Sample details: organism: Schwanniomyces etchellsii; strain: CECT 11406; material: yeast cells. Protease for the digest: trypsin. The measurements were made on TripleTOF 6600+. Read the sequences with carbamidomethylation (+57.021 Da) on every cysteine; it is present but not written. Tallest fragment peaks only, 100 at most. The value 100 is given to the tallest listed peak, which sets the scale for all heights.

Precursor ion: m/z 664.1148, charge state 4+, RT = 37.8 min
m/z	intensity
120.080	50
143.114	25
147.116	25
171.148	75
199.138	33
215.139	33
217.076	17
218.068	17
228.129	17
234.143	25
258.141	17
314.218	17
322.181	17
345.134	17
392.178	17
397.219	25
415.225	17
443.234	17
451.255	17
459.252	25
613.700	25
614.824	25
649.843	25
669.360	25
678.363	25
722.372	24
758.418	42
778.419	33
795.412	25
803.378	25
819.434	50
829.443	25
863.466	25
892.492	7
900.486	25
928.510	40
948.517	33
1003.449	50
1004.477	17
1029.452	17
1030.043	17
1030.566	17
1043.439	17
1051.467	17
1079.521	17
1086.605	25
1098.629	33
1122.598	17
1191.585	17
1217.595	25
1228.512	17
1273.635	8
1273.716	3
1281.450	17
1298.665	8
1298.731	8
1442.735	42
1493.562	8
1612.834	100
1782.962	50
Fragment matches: 234.143 is y2, 1298.665 is y12, 649.843 is y12²⁺, 678.363 is y13²⁺, 1442.735 is y14, 778.419 is y15²⁺, 1612.834 is y16, 863.466 is y17²⁺, 1782.962 is y18, 948.517 is y19²⁺, 1030.043 is y20²⁺, 1086.605 is y21²⁺, 795.412 is y23³⁺, 758.418 is b7, 928.510 is b9, 1098.629 is b11, 1298.731 is b13, 459.252 is y4-H2O, 669.360 is y13-H2O²⁺, 171.148 is a2, 392.178 is internal DLY
Proposed sequence: VVAPDLYIGIGISGAIQHLAGMKDSK
Confidence: 0.90
PTMs: none
Elemental formula: C119H197N31O35S
Precursor mass error: -0.3 ppm
Bond coverage: 12 of 25
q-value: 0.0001
Order taken from the database: V1-A3, P4-D5, A15-D24, S25-K26